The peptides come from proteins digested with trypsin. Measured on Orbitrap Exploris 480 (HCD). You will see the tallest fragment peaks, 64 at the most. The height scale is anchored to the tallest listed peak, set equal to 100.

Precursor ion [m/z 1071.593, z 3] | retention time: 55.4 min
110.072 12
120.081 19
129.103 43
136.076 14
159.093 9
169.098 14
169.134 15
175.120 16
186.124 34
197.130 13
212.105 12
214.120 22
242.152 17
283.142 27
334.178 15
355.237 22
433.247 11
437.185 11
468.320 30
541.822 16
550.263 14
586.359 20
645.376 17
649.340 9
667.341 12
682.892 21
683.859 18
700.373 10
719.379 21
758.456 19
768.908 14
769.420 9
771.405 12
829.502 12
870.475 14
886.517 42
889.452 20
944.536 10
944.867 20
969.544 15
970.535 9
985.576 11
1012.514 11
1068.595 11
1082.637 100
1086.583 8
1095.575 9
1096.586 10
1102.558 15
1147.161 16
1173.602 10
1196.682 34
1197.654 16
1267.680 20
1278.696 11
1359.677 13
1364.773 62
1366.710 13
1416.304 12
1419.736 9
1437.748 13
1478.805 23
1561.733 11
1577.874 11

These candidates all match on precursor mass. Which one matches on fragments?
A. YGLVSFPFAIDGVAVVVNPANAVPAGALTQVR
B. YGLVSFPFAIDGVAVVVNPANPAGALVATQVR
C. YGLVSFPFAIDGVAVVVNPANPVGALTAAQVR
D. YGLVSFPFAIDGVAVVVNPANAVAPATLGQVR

YGLVSFPFAIDGVAVVVNPANPVGALTAAQVR, choice C. Matched b and y ions by option: 14 for A, 15 for B, 18 for C and 14 for D.

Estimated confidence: 0.99
Assigned peaks: 175.120 y1; 645.376 y6; 758.456 y7; 829.502 y8; 886.517 y9; 985.576 y10; 1082.637 y11; 541.822 y11^2; 1196.682 y12; 1364.773 y14; 682.892 y14^2; 1478.805 y15; 1577.874 y16; 334.178 b3; 433.247 b4; 667.341 b6; 1366.710 b13; 1437.748 b14; 649.340 b6-H2O; 1419.736 b14-H2O; 169.098 int(PA); 169.134 int(PV-CO); 186.124 int(VN-CO); 197.130 int(PV); 212.105 int(NP); 214.120 int(VN); 283.142 int(NPA); 120.081 immonium F; 136.076 immonium Y
Further peaks fit a co-eluting peptide: AAVILISDGEANVGMDPVTAAK, 2+, precursor 1071.57. Ions: 242.152 b3; 355.237 b4; 468.320 b5; 586.359 y6; 889.452 y9; 1102.558 y11; 1173.602 y12; 1561.733 y16